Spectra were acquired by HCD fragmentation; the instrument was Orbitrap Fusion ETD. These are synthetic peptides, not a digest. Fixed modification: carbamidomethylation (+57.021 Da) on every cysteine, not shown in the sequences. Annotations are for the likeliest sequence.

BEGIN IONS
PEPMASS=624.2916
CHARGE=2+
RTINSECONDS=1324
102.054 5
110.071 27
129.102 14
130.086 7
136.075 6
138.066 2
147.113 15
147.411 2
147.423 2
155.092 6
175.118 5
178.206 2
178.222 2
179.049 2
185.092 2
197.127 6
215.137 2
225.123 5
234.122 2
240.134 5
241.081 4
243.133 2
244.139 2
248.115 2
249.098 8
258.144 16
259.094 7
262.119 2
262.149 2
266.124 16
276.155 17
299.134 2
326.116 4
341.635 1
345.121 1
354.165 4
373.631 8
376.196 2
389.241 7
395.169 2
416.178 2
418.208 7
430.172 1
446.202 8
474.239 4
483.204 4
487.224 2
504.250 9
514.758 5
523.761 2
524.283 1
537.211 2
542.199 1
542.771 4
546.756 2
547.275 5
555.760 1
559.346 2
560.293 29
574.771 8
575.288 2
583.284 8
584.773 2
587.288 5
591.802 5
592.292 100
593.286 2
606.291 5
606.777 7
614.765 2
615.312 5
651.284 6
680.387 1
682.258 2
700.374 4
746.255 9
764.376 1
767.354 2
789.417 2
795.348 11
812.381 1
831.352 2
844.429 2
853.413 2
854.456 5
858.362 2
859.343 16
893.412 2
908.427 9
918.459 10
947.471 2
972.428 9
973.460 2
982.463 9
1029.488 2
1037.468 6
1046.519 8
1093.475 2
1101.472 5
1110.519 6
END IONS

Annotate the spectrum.
- p-CH4SO++, 592.292
- immonium H, 110.071
- y2, 276.155
- b7, 859.343
- y2-H2O, 258.144
- b2, 266.124
- y1, 147.113
- y1-H2O, 129.102
- b7-CH4SO, 795.348
- y8-CH4SO, 918.459
- y8, 982.463
- b8, 972.428
- b6, 746.255
- b8-CH4SO, 908.427
- b6++, 373.631
- b2-NH3, 249.098
- y9-CH4SO, 1046.519
- y1-NH3, 130.086
- y3, 389.241
- y7-H2O++, 418.208
- b9-CH4SO, 1037.468
- y9, 1110.519
- immonium E, 102.054
- b9, 1101.472
- y9-H2O++, 546.756
- b6-CH4SO, 682.258
- y5, 559.346
- a7, 831.352
- b3, 395.169
- b2-H2O, 248.115
- y9-NH3, 1093.475
- y7, 853.413
- y7-CH4SO, 789.417
- y9-CH4SO++, 523.761
- b4, 542.199
- y9++, 555.760
- b5++, 345.121
- b7++, 430.172

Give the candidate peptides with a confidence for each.
#1 HQEM[Oxidation]M[Oxidation]GLIEK 99%

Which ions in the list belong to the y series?
y1, y2, y3, y5, y7, y8 and y9.

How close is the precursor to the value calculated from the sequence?
Compared with the calculated m/z (624.2916), the error amounts to 0.0 ppm.

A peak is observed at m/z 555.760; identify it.
m/z 555.760 represents y9++, namely the last 9 residues (QEMMGLIEK), charge 2+.

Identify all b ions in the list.
b2, b3, b4, b5, b6, b7, b8 and b9.